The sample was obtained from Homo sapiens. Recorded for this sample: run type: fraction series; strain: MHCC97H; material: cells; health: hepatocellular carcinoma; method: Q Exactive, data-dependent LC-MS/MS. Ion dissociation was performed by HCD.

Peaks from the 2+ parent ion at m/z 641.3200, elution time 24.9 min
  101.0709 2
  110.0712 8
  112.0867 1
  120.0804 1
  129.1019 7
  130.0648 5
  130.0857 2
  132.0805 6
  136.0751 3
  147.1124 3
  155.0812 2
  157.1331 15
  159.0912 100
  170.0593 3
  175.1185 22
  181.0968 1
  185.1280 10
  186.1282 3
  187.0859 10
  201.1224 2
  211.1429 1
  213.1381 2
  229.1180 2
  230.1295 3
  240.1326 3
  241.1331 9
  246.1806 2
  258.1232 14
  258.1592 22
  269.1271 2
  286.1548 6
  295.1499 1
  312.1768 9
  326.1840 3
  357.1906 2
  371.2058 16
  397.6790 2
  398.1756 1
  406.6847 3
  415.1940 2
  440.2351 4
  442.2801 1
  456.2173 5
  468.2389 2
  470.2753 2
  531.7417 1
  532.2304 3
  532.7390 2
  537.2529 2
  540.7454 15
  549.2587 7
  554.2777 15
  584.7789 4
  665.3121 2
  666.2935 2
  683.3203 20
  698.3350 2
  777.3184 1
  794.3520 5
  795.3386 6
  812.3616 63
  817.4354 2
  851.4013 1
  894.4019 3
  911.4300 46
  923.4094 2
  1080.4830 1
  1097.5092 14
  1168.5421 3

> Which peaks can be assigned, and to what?
  175.1185 y1
  312.1768 y2
  440.2351 y3
  554.2777 y4
  683.3203 y5
  812.3616 y6
  406.6847 y6^2+
  911.4300 y7
  456.2173 y7^2+
  1097.5092 y8
  549.2587 y8^2+
  1168.5421 y9
  584.7789 y9^2+
  185.1280 b2
  371.2058 b3
  470.2753 b4
  295.1499 y2-17
  537.2529 y4-17
  665.3121 y5-18
  666.2935 y5-17
  794.3520 y6-18
  795.3386 y6-17
  397.6790 y6-18^2+
  398.1756 y6-17^2+
  894.4019 y7-17
  1080.4830 y8-17
  540.7454 y8-17^2+
  157.1331 a2
  442.2801 a4
  201.1224 internal VE-28
  229.1180 internal VE
  230.1295 internal AW-28
  258.1232 internal AW
  258.1592 internal WV-28
  286.1548 internal WV
  357.1906 internal AWV
  415.1940 internal WVE
  101.0709 Q immonium
  110.0712 H immonium
  112.0867 R-17 immonium
  159.0912 W immonium

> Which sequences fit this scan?
LAWVEENQHR
Estimated probability: 99%
Alternative assignments: none

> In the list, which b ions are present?
b2, b3 and b4.

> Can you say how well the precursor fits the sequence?
Since the calculated m/z is 641.3204, the error works out to -0.6 ppm.